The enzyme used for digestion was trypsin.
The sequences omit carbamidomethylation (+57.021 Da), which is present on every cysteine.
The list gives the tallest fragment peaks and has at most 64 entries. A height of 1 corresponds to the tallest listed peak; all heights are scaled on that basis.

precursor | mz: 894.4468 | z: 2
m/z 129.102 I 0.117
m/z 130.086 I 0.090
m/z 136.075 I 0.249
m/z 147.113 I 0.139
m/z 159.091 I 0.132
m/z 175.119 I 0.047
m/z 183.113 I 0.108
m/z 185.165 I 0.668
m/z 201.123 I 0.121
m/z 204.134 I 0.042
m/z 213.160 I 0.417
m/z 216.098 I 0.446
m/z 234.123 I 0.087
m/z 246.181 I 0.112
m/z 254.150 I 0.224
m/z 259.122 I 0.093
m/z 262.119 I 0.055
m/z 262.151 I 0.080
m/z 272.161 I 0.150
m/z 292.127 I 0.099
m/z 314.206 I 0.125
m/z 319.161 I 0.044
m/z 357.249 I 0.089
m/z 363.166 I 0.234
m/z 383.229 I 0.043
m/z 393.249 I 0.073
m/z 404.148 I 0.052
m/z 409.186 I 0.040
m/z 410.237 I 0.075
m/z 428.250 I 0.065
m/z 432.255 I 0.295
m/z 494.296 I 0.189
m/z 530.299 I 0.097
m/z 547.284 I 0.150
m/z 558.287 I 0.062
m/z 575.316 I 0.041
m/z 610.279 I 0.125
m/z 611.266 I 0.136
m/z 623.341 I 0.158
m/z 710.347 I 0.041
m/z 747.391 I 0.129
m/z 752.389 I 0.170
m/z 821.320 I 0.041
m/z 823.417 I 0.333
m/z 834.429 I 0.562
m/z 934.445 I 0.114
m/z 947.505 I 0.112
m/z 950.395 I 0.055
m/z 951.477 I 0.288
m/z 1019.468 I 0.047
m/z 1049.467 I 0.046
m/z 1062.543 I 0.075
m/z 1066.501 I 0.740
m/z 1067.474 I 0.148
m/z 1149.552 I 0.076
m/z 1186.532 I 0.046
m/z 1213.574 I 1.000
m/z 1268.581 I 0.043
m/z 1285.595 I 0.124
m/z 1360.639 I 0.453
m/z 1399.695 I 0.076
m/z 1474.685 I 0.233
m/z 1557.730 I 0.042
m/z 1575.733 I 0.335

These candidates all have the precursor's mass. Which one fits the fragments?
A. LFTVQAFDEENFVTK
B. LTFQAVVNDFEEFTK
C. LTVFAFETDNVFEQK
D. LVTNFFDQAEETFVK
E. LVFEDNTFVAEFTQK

Choose D, LVTNFFDQAEETFVK. Tally of matched b and y ions: 2 for A, 1 for B, 3 for C, 17 for D and 3 for E.

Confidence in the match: firm
Matched peaks:
  129.102 y1-H2O
  130.086 y1-NH3
  147.113 y1
  183.113 int. VT-H2O
  185.165 a2
  201.123 int. VT
  213.160 b2
  216.098 int. TN
  234.123 int. NF-CO
  246.181 y2
  262.119 int. NF
  314.206 b3
  363.166 int. TNF
  393.249 y3
  409.186 int. NFF
  410.237 b4-H2O
  428.250 b4
  494.296 y4
  558.287 b5-NH3
  575.316 b5
  623.341 y5
  752.389 y6
  823.417 y7
  934.445 y8-NH3
  951.477 y8
  1066.501 y9
  1213.574 y10
  1360.639 y11
  1474.685 y12
  1557.730 y13-H2O
  1575.733 y13